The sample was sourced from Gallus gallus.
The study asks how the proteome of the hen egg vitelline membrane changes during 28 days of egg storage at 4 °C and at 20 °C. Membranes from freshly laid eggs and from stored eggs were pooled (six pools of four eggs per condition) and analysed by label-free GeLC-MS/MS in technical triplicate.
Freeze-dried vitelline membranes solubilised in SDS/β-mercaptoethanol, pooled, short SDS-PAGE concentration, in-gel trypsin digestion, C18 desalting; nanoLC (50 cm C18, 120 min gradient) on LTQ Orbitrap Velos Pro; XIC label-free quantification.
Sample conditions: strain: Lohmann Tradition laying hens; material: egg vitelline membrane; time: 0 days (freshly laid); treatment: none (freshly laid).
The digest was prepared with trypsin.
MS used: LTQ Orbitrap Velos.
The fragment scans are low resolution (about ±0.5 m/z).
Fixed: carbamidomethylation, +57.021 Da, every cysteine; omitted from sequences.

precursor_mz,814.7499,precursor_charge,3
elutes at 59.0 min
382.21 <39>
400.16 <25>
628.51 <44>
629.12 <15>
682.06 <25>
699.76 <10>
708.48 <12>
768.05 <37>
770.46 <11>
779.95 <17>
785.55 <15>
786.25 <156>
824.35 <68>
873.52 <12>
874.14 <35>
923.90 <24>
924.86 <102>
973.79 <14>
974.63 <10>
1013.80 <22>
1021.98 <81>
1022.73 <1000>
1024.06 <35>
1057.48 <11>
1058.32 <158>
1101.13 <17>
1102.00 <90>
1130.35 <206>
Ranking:
1. AP(ox)GSAPVTVIYDNTNRPSNIPSR (0.40)
Peaks accounted for: 628.51 (y11^2), 824.35 (y14^2), 923.90 (y16^2), 1021.98 (y18^2), 682.06 (y18^3), 400.16 (b5), 382.21 (b5-H2O)